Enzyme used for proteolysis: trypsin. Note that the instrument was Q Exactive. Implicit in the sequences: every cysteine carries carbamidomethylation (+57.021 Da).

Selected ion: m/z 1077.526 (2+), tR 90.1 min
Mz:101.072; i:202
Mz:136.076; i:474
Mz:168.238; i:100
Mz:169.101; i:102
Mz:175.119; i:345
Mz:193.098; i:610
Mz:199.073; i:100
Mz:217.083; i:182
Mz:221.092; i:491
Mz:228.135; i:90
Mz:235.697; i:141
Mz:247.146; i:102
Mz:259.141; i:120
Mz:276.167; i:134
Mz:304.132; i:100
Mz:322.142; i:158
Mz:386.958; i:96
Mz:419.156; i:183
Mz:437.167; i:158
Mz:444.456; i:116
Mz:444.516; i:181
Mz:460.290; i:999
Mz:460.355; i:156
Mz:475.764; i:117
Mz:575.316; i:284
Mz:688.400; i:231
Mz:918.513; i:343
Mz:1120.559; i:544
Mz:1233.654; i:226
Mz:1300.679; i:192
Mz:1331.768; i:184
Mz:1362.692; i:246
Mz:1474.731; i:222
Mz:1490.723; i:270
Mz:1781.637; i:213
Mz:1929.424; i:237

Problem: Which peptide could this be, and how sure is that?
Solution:
1. GYTDVQQELSDMVLDLATR (very strong, 99%)

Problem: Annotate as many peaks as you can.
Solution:
175.119,y1
276.167,y2
460.290,y4
575.316,y5
688.400,y6
918.513,y8
1120.559,y10
1233.654,y11
1362.692,y12
221.092,b2
322.142,b3
437.167,b4
259.141,y2-17
304.132,b3-18
419.156,b4-18
193.098,a2
199.073,int TD-18
217.083,int TD
228.135,int VQ
101.072,Q immonium
136.076,Y immonium